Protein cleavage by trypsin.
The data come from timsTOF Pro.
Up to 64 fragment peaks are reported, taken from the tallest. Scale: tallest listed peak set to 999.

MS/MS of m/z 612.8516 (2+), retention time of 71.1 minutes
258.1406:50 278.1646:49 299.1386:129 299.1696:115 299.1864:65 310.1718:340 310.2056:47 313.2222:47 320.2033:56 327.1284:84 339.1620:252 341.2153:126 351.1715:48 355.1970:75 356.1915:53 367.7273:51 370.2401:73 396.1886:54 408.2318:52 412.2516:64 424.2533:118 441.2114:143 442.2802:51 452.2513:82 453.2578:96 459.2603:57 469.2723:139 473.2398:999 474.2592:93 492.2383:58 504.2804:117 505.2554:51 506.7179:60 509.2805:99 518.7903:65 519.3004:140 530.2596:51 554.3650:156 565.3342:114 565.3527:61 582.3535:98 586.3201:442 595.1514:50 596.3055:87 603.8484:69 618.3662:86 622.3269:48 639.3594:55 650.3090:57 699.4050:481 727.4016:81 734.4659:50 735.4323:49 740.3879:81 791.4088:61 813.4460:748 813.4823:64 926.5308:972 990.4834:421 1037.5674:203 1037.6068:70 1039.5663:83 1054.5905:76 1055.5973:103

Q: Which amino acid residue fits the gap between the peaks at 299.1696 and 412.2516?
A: The gap is 113.0820, which matches leucine or isoleucine (L/I), residue mass 113.0841.

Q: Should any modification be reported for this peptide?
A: The answer is no.

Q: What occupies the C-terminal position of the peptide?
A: Residue: lysine (K).

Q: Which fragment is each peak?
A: {"310.1718": "y2 +YK", "473.2398": "y3 +Y", "586.3201": "y4 +I", "699.4050": "y5 +L", "813.4460": "y6 +N", "926.5308": "y7 +L", "1054.5905": "y8 +Q", "299.1696": "b3 +GLQ", "412.2516": "b4 +L", "1037.5674": "y8-NH3", "735.4323": "b7-NH3", "603.8484": "precursor-H2O++", "341.2153": "int. LNL", "356.1915": "int. QLN", "469.2723": "int. LQLN", "504.2804": "int. NLIY"}

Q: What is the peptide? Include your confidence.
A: GLQLNLIYYK (prob. 99%)

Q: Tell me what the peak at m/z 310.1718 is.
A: m/z 310.1718 is assigned as y2, that is, the last 2 residues (YK), charge 1+.

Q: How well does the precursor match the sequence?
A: A theoretical m/z of 612.8530 puts the error at -2.3 ppm.